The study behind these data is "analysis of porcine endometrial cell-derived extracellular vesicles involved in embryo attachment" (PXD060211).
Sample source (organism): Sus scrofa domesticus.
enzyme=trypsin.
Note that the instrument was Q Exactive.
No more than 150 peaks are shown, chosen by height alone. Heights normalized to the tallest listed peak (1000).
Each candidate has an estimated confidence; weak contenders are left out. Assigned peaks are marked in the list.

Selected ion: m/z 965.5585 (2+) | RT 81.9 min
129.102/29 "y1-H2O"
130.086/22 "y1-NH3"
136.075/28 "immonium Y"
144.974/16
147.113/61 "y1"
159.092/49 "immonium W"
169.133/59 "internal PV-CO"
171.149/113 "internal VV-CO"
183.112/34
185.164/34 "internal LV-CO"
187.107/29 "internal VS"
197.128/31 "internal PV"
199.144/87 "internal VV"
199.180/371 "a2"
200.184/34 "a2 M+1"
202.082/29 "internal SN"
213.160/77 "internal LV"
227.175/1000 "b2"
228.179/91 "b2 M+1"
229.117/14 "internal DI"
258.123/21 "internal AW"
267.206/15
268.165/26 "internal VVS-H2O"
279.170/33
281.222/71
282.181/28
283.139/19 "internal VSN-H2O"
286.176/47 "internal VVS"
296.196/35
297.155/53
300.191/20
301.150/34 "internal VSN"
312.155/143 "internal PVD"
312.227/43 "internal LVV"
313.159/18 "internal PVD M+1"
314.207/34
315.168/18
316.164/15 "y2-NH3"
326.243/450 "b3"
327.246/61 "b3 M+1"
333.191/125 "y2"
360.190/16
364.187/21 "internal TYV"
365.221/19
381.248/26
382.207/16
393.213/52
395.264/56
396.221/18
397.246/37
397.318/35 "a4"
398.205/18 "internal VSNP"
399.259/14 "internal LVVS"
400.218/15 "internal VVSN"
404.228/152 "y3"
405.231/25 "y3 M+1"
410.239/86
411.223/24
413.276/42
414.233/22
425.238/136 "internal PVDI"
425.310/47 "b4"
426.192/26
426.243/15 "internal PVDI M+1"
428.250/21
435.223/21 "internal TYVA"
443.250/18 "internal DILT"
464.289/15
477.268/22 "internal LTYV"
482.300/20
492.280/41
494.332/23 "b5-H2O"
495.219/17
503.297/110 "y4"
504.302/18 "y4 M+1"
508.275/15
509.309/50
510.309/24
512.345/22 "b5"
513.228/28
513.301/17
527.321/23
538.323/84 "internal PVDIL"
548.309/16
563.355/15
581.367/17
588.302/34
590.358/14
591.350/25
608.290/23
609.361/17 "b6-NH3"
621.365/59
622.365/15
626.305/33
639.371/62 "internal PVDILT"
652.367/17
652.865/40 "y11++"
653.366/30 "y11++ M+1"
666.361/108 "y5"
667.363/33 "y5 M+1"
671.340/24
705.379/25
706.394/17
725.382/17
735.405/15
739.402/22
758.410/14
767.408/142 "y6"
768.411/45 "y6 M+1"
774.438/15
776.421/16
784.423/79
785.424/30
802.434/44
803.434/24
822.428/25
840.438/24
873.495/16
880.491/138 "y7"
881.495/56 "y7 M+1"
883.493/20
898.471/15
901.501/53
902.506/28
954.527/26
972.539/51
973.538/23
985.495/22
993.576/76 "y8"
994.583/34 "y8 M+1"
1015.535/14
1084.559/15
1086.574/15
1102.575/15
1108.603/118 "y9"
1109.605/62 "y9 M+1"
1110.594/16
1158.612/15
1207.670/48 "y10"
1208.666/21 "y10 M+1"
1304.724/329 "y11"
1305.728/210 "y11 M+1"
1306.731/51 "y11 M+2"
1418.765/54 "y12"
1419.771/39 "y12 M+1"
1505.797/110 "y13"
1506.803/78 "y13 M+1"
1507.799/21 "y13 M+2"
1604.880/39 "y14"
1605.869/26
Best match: LLVVSNPVDILTYVAWK
Certainty: 99%
Alternatives: none in contention
Mods: none
Formula: C93H148N20O24
Precursor error: +2.5 ppm
Explained intensity: 74%
Bonds covered: 15 of 16